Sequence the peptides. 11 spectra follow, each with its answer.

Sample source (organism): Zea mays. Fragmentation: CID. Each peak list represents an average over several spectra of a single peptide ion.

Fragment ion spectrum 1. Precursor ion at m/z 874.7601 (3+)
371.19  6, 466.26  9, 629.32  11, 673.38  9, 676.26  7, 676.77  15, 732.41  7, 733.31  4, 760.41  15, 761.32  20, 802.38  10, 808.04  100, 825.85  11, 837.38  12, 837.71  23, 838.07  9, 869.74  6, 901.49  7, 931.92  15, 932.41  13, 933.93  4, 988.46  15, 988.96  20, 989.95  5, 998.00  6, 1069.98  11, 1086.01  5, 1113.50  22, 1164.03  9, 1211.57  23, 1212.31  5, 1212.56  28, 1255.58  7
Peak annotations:
ion	m/z
internal-SPVS	371.19
b5-H2O	466.26
b6-H2O	629.32
internal-PVSYLL	673.38
y11^2+	676.26
b7	760.41
y13^2+	761.32
y21^3+	808.04
y14^2+	825.85
y16^2+	931.92
y16^2+ M+1	932.41
y17^2+	988.46
y17^2+ M+1	988.96
y18^2+	1069.98
y19^2+	1113.50
y21^2+	1211.57
Putative peptide: ISPVSYLLVEGIPHEDHMNHTSF
ID confidence: 90%
PTMs: none | Molecular formula: C118H176N30O36S | Calculated mass: 2621.2584 Da | Explained intensity: 65%

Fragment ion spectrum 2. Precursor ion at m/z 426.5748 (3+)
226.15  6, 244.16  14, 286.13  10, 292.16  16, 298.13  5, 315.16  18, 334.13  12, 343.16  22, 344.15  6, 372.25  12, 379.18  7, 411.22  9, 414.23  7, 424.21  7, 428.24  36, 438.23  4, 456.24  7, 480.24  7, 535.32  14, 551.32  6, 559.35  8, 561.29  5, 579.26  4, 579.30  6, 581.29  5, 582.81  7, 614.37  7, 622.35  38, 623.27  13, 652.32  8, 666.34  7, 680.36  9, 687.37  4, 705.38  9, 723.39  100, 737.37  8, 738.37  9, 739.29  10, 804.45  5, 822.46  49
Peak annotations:
ion	m/z
y2-H2O	226.15
y2	244.16
b3	286.13
internal-YK	292.16
a4	315.16
b4	343.16
y3	372.25
a5	428.24
b5-H2O	438.23
b5	456.24
internal-TSYK	480.24
y4	535.32
y11^2+	582.81
y5	622.35
y6-H2O	705.38
y6	723.39
y7-H2O	804.45
y7	822.46
Putative peptide: LGDGLVTSYKPK
ID confidence: 99%
PTMs: none | Molecular formula: C58H96N14O18 | Calculated mass: 1276.7027 Da | Explained intensity: 70%

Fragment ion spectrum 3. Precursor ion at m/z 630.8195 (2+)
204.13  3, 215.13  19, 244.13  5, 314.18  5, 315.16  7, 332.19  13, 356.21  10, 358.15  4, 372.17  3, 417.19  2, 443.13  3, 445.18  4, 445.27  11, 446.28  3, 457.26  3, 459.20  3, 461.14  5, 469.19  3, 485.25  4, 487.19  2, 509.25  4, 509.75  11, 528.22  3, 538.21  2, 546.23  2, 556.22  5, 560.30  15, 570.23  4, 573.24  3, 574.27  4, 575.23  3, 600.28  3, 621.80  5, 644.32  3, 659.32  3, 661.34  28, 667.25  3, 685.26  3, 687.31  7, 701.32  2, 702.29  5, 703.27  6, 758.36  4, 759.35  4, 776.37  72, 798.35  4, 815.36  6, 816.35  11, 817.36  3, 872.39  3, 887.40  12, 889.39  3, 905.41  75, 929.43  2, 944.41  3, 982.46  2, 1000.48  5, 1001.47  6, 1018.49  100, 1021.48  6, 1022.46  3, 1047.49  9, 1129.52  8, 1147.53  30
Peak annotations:
ion	m/z
y2	204.13
a2	215.13
y3-H2O	314.18
y3-NH3	315.16
y3	332.19
b3	356.21
internal-LED	358.15
internal-ELE	372.17
internal-DTDI	445.18
y4	445.27
y4 M+1	446.28
a4	457.26
internal-LEDT	459.20
internal-EDTD	461.14
b4	485.25
internal-ELED	487.19
y9^2+	509.75
y5	560.30
y10^2+	574.27
b5	600.28
precursor-H2O^2+	621.80
y6-NH3	644.32
y6	661.34
b6	701.32
y7-H2O	758.36
y7-NH3	759.35
y7	776.37
b7-H2O	798.35
b7	816.35
b7 M+1	817.36
y8-H2O	887.40
y8	905.41
b8	929.43
y9-H2O	1000.48
y9-NH3	1001.47
y9	1018.49
y10-H2O	1129.52
y10	1147.53
Putative peptide: IELEDTDIQGK
ID confidence: 99%
PTMs: none | Molecular formula: C53H89N13O22 | Calculated mass: 1259.6245 Da | Explained intensity: 83%

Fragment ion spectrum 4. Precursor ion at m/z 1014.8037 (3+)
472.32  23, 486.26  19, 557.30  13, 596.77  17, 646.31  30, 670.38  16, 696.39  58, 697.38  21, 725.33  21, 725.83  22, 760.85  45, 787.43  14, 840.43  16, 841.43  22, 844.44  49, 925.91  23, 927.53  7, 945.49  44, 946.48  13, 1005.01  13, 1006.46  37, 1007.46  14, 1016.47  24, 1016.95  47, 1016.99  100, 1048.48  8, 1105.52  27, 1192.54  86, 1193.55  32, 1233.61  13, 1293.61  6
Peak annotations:
ion	m/z
y4	472.32
y11^2+	596.77
y12^2+	646.31
b7	696.39
b7 M+1	697.38
y7	787.43
b9	840.43
y8	844.44
y9	945.49
y9 M+1	946.48
y10	1105.52
y11	1192.54
y11 M+1	1193.55
Putative peptide: IGDSPLIGSGTYAC[+57.0215]GAC[+57.0215]AVSC[+57.0215]TGEGEAIIR
ID confidence: 90%
PTMs: carbamidomethylation on C14, carbamidomethylation on C17 and carbamidomethylation on C21 | Molecular formula: C125H204N36O46S3 | Calculated mass: 3041.3893 Da | Explained intensity: 49%

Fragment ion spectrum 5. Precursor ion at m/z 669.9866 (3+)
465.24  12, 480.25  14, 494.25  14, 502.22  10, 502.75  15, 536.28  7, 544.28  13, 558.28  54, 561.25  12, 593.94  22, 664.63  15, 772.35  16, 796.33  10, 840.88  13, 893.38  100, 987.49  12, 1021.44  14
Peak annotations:
ion	m/z
b4	465.24
b9^2+	494.25
y8-H2O^2+	502.22
b5	536.28
b10^2+	558.28
y15^3+	593.94
y13^2+	772.35
y6	796.33
y14^2+	840.88
y7	893.38
b9	987.49
y8	1021.44
Putative peptide: LDVHALNSHQPGQFEC[+57.0215]R
ID confidence: 90%
PTMs: carbamidomethylation on C16 | Molecular formula: C85H130N28O27S | Calculated mass: 2006.9381 Da | Explained intensity: 80%

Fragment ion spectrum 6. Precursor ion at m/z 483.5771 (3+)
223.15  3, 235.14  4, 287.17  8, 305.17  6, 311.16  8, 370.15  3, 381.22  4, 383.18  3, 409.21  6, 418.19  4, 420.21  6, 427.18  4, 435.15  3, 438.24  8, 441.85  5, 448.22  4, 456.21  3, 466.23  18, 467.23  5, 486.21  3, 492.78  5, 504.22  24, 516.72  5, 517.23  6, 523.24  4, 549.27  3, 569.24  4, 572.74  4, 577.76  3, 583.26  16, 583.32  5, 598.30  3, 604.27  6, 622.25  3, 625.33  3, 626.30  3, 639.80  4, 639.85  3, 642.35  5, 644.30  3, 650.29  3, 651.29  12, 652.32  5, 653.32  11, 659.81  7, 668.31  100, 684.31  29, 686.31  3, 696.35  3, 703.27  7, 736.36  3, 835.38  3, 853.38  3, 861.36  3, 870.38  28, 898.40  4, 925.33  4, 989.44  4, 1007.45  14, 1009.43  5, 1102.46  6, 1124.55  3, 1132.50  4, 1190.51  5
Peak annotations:
ion	m/z
y3-H2O	287.17
y3	305.17
b4-H2O	311.16
internal-ASLH	409.21
y4	420.21
y7-NH3^2+	427.18
y8^2+	504.22
y5	583.26
y10^2+	604.27
y11^2+	639.80
y12-NH3^2+	659.81
y12^2+	668.31
y6	684.31
y7	870.38
y8-H2O	989.44
y8	1007.45
y10-NH3	1190.51
Putative peptide: LGASLHWTYDASK
ID confidence: 99%
PTMs: none | Molecular formula: C66H97N17O20 | Calculated mass: 1447.7096 Da | Explained intensity: 56%

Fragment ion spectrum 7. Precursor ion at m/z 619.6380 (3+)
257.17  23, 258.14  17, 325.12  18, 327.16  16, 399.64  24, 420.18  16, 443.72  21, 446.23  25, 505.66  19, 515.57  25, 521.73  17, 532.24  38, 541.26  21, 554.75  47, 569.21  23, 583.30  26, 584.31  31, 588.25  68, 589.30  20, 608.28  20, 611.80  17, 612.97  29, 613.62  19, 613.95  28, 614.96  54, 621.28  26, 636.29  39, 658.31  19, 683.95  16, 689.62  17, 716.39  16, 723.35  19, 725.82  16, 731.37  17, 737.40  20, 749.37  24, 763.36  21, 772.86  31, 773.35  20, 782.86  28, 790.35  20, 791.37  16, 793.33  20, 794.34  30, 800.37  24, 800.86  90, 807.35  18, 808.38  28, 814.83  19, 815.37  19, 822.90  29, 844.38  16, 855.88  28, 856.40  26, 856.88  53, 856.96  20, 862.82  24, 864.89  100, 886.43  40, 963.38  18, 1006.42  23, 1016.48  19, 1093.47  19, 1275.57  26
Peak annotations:
ion	m/z
y2-H2O	258.14
internal-GPTA	327.16
y7^2+	443.72
b10^2+	554.75
y9^2+	588.25
precursor-H2O^3+	613.62
precursor-NH3^3+	613.95
y5	636.29
b13-H2O^2+	725.82
y6-H2O	731.37
y6	749.37
y13-H2O^2+	763.36
b14-NH3^2+	782.86
b14^2+	791.37
y14^2+	800.86
b15^2+	855.88
y15^2+	864.89
y7	886.43
Putative peptide: KQGPTAVC[+57.0215]EHLC[+57.0215]SLEK
ID confidence: 99%
PTMs: carbamidomethylation on C8 and carbamidomethylation on C12 | Molecular formula: C77H129N23O26S2 | Calculated mass: 1855.8921 Da | Explained intensity: 37%

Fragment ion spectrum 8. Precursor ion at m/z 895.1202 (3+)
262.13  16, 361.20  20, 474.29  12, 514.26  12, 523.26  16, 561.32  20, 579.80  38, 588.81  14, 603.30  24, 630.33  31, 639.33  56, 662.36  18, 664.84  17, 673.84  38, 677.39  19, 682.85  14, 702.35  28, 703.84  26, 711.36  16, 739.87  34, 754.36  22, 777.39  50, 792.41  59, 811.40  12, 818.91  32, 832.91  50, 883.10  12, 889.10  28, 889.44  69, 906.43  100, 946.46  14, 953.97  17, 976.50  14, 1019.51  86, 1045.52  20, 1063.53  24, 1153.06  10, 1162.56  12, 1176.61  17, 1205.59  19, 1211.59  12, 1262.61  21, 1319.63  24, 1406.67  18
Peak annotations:
ion	m/z
y2	262.13
y3	361.20
y4	474.29
b10-H2O^2+	523.26
y5	561.32
b11-H2O^2+	579.80
b11^2+	588.81
y10^2+	603.30
b12-H2O^2+	630.33
b12^2+	639.33
y6	662.36
b13-H2O^2+	673.84
b6	677.39
b13^2+	682.85
b14-H2O^2+	702.35
y13^2+	703.84
b14^2+	711.36
b15^2+	739.87
y14^2+	754.36
y7	777.39
b7	792.41
b16^2+	832.91
precursor-H2O^3+	889.10
precursor-H2O^3+ M+1	889.44
y8	906.43
y18^2+	946.46
b18^2+	953.97
b9	976.50
y9	1019.51
b10-H2O	1045.52
b10	1063.53
b22-H2O^2+	1153.06
b11	1176.61
y10	1205.59
b23^2+	1211.59
y11	1262.61
y12	1319.63
y13	1406.67
Putative peptide: IHVVDLDPSSLTSGGWLEDTSLVDK
ID confidence: 99%
PTMs: none | Molecular formula: C118H187N29O42 | Calculated mass: 2682.3388 Da | Explained intensity: 92%

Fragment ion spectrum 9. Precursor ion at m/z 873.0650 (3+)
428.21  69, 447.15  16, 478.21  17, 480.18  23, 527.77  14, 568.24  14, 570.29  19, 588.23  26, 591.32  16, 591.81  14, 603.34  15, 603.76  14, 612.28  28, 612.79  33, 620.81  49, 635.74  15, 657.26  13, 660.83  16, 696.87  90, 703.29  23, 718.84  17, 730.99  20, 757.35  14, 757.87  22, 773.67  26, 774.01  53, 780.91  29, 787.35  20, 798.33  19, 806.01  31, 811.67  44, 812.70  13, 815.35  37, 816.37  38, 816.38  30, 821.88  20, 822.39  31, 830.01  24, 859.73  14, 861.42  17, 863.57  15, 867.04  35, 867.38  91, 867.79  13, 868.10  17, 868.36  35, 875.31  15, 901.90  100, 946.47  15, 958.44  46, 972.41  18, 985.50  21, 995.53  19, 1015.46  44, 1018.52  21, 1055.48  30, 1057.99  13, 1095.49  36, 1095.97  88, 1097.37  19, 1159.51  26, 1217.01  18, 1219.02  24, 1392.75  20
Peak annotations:
ion	m/z
b4	428.21
y11^2+	570.29
b5	588.23
y5	603.34
y12-NH3^2+	612.28
y12-NH3^2+ M+1	612.79
y12^2+	620.81
y14^2+	757.35
y14^2+ M+1	757.87
b7-NH3	798.33
b7	815.35
y15^2+	821.88
y15^2+ M+1	822.39
precursor-H2O^3+	867.04
precursor-NH3^3+	867.38
y16^2+	901.90
y17^2+	958.44
b17^2+	972.41
y9	995.53
y18^2+	1015.46
b19-H2O^2+	1055.48
y19^2+	1095.49
y19^2+ M+1	1095.97
y20^2+	1159.51
y21^2+	1217.01
Putative peptide: LADQC[+57.0215]NIC[+57.0215]EC[+57.0215]ITSGPSHAIDVTR
ID confidence: 99%
PTMs: carbamidomethylation on C5, carbamidomethylation on C8 and carbamidomethylation on C10 | Molecular formula: C105H173N33O39S3 | Calculated mass: 2616.1731 Da | Explained intensity: 51%

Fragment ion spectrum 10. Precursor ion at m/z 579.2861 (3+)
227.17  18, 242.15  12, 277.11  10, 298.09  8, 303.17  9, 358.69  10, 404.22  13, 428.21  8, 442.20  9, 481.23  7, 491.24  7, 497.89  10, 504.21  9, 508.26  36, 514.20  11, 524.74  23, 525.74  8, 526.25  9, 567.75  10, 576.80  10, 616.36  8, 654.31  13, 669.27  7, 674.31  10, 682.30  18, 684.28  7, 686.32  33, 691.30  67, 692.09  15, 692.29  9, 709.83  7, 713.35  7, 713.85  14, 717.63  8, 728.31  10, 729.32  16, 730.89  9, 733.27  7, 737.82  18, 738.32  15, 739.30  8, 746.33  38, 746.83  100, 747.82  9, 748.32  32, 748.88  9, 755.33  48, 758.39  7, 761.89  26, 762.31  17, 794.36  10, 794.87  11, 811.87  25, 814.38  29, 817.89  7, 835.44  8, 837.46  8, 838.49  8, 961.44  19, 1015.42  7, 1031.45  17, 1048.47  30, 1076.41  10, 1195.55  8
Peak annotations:
ion	m/z
b2	227.17
internal-LQ	242.15
internal-EF	277.11
internal-LQGE	428.21
y7^2+	481.23
y8^2+	524.74
y11-H2O^2+	682.30
y5	686.32
y11^2+	691.30
y12-H2O^2+	746.33
y12-NH3^2+	746.83
y12^2+	755.33
y13^2+	811.87
y6	814.38
y7	961.44
y8-NH3	1031.45
y8	1048.47
y9	1195.55
Putative peptide: ILQGEFSFQDHTWK
ID confidence: 99%
PTMs: none | Molecular formula: C81H114N20O23 | Calculated mass: 1734.8366 Da | Explained intensity: 50%

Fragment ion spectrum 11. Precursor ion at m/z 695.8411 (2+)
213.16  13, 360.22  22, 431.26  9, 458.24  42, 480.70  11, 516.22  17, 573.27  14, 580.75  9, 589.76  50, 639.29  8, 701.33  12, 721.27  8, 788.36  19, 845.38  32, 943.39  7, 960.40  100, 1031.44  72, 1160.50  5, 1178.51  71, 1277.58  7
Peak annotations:
ion	m/z
b2	213.16
b3	360.22
b4	431.26
y3	458.24
y8^2+	480.70
y9^2+	516.22
y4	573.27
y10-H2O^2+	580.75
y10^2+	589.76
y11^2+	639.29
y5	701.33
y6	788.36
y7	845.38
y8	960.40
y9	1031.44
y10-H2O	1160.50
y10	1178.51
y11	1277.58
Putative peptide: IVFAN[+0.9840]GSQDPWR
ID confidence: 99%
PTMs: deamidation on N5 | Molecular formula: C63H91N17O19 | Calculated mass: 1389.6677 Da | Explained intensity: 97%